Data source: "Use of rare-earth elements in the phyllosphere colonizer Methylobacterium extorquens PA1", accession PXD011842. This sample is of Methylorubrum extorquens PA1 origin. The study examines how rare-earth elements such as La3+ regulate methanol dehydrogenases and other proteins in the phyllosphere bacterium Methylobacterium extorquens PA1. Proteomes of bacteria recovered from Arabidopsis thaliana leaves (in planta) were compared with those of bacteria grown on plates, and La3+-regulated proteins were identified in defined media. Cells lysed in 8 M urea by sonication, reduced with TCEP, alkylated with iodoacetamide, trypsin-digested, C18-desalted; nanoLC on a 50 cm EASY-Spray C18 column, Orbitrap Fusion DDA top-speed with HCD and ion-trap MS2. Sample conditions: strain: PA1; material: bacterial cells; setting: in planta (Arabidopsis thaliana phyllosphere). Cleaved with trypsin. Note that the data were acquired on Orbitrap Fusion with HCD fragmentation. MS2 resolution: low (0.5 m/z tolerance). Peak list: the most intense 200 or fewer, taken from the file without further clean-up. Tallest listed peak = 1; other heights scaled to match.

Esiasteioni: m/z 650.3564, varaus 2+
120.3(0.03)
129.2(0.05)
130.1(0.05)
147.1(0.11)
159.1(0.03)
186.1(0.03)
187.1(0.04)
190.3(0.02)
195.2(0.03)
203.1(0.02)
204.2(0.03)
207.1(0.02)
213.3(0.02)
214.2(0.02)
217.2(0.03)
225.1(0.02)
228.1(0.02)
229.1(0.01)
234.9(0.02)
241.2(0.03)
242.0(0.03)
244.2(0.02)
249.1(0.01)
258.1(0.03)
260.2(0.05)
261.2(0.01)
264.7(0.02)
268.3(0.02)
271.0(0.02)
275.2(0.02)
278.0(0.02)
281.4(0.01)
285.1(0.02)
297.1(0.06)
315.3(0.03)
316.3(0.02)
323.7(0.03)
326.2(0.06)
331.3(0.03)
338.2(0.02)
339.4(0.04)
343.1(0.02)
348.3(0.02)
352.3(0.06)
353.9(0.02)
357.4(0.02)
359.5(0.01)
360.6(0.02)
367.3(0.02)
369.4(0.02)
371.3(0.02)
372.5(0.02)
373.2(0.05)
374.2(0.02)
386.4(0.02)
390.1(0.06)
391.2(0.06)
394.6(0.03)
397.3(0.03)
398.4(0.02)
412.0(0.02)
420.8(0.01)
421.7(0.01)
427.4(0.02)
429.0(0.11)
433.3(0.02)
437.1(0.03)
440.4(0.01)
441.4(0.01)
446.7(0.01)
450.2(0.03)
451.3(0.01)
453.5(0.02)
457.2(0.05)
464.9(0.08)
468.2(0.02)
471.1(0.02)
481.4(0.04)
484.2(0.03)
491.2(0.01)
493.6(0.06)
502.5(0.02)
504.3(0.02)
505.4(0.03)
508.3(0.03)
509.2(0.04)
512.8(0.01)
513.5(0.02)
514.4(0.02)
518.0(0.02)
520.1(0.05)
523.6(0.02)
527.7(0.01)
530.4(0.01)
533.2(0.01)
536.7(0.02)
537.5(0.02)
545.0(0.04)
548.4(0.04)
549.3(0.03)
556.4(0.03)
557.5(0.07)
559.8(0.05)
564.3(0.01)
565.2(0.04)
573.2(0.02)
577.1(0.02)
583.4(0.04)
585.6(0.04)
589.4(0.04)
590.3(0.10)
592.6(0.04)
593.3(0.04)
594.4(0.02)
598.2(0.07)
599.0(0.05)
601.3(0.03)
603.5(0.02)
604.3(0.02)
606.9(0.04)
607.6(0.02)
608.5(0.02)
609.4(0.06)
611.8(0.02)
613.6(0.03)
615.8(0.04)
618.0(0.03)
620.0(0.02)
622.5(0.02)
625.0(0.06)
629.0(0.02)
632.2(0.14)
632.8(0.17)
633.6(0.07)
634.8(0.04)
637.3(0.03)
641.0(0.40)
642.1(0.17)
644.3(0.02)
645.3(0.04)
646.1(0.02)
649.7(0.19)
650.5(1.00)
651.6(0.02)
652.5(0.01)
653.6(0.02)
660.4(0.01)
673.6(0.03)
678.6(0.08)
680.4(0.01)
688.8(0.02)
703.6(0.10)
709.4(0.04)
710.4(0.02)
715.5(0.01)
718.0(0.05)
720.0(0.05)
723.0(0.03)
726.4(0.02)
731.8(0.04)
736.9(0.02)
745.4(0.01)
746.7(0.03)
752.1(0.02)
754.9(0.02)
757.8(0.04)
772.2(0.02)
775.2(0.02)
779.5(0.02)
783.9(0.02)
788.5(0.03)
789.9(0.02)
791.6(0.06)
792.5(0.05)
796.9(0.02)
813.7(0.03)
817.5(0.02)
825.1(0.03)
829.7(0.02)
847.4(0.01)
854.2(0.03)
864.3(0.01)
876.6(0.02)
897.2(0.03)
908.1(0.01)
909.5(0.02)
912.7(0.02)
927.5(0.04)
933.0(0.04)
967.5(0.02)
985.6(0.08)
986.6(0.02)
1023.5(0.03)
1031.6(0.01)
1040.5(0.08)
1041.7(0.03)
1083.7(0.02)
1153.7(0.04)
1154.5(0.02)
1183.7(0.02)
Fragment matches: 129.2 [y1-H2O], 147.1 [y1], 159.1 [a2], 187.1 [b2], 260.2 [y2], 297.1 [b3-H2O], 373.2 [y3], 491.2 [b5-H2O], 493.6 [y9(2+)], 509.2 [b5], 557.5 [y10(2+)], 641.0 [p-H2O(2+)], 660.4 [y6-H2O], 709.4 [b7], 710.4 [b7 13C], 791.6 [y7], 909.5 [b9-H2O], 927.5 [b9], 985.6 [y9], 986.6 [y9 13C], 1023.5 [b10-NH3], 1040.5 [b10], 1153.7 [b11], 1154.5 [b11 13C]
Putative peptide: DAQGHLSAFLLK
Est. probability: 99%
Chemical formula: C59H94N16O17 | Monoisotopic mass: 1298.6983 Da | Precursor mass error: -0.0 ppm